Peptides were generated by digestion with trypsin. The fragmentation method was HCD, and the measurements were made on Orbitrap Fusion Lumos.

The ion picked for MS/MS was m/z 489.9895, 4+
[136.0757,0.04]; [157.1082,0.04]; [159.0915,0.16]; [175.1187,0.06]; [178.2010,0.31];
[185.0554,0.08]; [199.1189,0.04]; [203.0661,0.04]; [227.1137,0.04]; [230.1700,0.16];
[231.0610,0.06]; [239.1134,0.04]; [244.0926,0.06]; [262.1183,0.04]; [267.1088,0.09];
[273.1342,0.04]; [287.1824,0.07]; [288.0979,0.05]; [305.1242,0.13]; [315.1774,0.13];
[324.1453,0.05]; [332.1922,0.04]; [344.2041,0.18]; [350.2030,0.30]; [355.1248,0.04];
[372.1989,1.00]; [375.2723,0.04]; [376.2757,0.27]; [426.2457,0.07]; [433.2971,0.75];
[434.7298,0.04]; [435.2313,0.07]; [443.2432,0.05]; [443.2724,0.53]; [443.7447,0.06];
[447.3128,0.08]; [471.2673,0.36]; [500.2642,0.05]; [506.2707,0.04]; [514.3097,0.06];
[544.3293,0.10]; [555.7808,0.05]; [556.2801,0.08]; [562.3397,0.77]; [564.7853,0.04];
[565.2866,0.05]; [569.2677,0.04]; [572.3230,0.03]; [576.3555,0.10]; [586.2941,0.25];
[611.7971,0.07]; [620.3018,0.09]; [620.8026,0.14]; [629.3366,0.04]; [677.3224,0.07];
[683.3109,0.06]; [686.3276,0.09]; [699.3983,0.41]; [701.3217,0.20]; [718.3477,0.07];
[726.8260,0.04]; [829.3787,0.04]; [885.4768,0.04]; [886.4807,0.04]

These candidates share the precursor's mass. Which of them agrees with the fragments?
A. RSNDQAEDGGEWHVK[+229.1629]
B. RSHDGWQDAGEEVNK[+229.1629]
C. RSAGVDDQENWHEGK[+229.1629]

C (RSAGVDDQENWHEGK[+229.1629]). The matched b and y ions number 1 for A, 1 for B and 16 for C.

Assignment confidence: 0.99
Assigned peaks: {"b4": 372.1989, "y3": 562.3397, "y2": 433.2971, "a5": 443.2724, "y4": 699.3983, "b5": 471.2673, "y4(2+)": 350.2030, "y1": 376.2757, "b6": 586.2941, "b7": 701.3217, "a4": 344.2041, "cleaved tag": 230.1700, "W immonium": 159.0915, "b3": 315.1774, "y3-18": 544.3293, "HE internal": 267.1088, "y9(2+)": 686.3276, "y8-17(2+)": 620.3018, "y9-18(2+)": 677.3224, "a3": 287.1824, "DD internal": 231.0610, "DQ internal": 244.0926, "b7-18": 683.3109, "y6(2+)": 500.2642, "WH internal": 324.1453, "y7-18(2+)": 555.7808, "y5(2+)": 443.2432, "y7(2+) iso1": 565.2866, "DD-28 internal": 203.0661, "y5 iso1": 886.4807, "y7(2+)": 564.7853, "HE-28 internal": 239.1134, "y5": 885.4768, "b2-17": 227.1137, "b6-17": 569.2677, "y5-17(2+)": 434.7298, "b8": 829.3787}